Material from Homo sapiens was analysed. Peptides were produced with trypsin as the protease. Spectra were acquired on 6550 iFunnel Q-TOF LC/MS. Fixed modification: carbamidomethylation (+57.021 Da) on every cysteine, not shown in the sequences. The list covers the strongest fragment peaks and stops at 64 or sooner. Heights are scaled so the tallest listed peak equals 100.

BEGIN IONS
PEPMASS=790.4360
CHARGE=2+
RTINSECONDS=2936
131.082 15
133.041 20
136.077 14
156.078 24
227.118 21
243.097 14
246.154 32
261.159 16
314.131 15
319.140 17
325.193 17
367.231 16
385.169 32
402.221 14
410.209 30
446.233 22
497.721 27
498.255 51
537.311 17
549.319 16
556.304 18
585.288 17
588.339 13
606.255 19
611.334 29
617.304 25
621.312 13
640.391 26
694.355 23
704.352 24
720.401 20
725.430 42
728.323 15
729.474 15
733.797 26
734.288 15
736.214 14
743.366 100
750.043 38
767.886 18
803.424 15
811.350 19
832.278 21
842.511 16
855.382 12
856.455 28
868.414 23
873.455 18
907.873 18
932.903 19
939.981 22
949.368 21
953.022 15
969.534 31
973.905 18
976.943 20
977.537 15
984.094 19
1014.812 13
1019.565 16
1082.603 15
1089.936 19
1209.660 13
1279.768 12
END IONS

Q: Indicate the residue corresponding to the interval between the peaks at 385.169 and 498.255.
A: The two peaks differ by 113.086; this matches leucine or isoleucine (L/I), residue mass 113.084.

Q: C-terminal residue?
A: That is arginine (R).

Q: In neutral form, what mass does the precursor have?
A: Result 1578.857 Da; calc: (m/z − 1.00728) × 2.

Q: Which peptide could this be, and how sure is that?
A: (+42.01)-AEAALLLLPEAAAER
How sure: firm

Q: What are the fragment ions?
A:
b2	243.10
b3	314.13
b4	385.17
y4	446.23
b5	498.26
b6	611.33
y7	743.37
y8	856.46
y9	969.53
y10	1082.60

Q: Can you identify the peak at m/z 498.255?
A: The m/z 498.255 peak is b5, meaning the first 5 residues (AEAAL), charge 1+.